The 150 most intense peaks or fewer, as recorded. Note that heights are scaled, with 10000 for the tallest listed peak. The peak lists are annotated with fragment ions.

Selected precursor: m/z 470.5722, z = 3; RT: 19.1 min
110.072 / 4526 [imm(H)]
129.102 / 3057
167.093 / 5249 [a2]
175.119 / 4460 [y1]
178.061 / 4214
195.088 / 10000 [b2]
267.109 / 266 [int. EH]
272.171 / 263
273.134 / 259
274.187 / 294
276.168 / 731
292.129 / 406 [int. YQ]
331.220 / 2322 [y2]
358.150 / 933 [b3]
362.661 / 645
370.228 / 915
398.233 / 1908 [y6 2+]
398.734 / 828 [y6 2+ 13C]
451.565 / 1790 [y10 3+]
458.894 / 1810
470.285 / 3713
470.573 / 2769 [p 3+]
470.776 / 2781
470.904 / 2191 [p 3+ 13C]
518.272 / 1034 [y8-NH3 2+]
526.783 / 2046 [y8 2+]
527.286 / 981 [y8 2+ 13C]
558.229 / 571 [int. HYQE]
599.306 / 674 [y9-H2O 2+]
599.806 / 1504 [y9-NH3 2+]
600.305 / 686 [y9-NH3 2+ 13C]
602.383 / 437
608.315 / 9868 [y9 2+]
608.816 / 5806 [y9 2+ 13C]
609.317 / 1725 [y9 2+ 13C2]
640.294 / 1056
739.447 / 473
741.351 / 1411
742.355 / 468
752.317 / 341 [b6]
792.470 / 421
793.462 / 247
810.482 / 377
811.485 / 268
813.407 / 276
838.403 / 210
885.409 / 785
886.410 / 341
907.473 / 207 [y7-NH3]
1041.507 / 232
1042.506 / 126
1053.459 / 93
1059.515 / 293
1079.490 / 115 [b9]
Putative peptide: GHYQEHVIDRR
ID confidence: secure, 99%
Modifications: none
Molecular formula: C60H92N22O18
Calculated mass: 1408.6960 Da
Cleavages seen: 7 of 10
From protein: Scaffold attachment factor B2 (Safb2, Q80YR5)
Residues: 816-826
Residues the ladder does not order: Q4-E5, V7-D9

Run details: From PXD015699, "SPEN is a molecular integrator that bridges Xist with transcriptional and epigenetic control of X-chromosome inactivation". The biological source of the sample is Mus musculus. Conditions of this sample: material: nuclear extract; extract: GFP-trap immunoprecipitate. Cleavage enzyme: trypsin. The spectra come from Q Exactive HF-X, and fragmentation was by HCD.